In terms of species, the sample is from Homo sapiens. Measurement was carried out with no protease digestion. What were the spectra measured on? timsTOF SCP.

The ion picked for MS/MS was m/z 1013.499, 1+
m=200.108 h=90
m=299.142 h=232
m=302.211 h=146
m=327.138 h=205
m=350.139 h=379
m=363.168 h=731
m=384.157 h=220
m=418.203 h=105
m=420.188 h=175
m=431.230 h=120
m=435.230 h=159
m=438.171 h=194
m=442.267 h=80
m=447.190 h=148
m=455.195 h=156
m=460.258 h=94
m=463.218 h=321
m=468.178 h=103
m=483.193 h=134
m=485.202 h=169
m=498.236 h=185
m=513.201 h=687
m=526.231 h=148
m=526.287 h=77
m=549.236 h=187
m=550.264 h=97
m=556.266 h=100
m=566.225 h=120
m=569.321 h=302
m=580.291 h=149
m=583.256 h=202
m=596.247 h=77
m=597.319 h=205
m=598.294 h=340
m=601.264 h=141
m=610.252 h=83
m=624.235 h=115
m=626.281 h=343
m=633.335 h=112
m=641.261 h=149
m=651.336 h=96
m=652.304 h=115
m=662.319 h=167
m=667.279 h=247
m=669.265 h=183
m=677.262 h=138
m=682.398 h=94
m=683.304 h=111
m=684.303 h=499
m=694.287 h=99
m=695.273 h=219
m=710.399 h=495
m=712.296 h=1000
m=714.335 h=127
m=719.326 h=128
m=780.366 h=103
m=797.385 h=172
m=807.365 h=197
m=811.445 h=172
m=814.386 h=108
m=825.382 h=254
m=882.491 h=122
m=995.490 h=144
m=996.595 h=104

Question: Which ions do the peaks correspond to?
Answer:
m/z 302.211: y3
m/z 651.336: y6
m/z 200.108: b2
m/z 363.168: b3
m/z 526.231: b4
m/z 583.256: b5
m/z 712.296: b6
m/z 825.382: b7
m/z 633.335: y6-18
m/z 566.225: b5-17
m/z 694.287: b6-18
m/z 695.273: b6-17
m/z 807.365: b7-18
m/z 498.236: a4
m/z 684.303: a6
m/z 797.385: a7
m/z 995.490: precursor-18
m/z 350.139: internal YGE
m/z 384.157: internal YYG
m/z 455.195: internal QYY
m/z 463.218: internal YGEI
m/z 513.201: internal YYGE

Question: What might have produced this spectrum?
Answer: AQYYGEIGI
Chance of being right: 99%
Apparently also in the isolation window: ALFQHITAL, charge 1, m/z 1013.59; its peaks: b4 460.258, b5 597.319, y6 682.398, b6 710.399, b7 811.445, b8 882.491